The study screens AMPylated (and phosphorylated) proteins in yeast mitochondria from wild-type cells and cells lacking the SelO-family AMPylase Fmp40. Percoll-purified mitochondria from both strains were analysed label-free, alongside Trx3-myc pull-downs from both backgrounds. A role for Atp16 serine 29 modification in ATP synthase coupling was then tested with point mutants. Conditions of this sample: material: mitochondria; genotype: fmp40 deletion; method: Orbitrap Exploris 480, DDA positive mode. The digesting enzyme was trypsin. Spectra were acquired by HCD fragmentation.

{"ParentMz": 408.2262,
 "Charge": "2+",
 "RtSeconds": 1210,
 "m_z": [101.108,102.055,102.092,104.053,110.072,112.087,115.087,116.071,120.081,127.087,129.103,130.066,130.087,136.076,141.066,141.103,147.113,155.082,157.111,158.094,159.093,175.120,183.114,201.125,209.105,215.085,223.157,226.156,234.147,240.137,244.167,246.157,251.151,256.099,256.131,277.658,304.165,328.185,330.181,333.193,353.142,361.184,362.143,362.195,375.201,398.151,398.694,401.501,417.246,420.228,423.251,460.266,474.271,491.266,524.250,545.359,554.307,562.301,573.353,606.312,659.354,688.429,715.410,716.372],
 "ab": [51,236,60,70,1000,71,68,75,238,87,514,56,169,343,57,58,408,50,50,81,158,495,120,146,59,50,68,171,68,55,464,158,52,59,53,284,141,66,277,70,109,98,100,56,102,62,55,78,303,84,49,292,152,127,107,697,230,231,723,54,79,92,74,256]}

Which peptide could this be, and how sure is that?
VGPAASWK
Est. probability: 0.99

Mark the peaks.
129.103 (a2), 147.113 (y1), 330.181 (y6²⁺), 716.372 (y7), 562.301 (y5), 226.156 (a3), 130.087 (y1-NH3), 159.093 (Imm-W), 491.266 (y4), 420.228 (y3), 659.354 (y6), 333.193 (y2), 240.137 (internal-PAA), 101.108 (Imm-K)

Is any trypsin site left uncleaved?
The peptide contains none.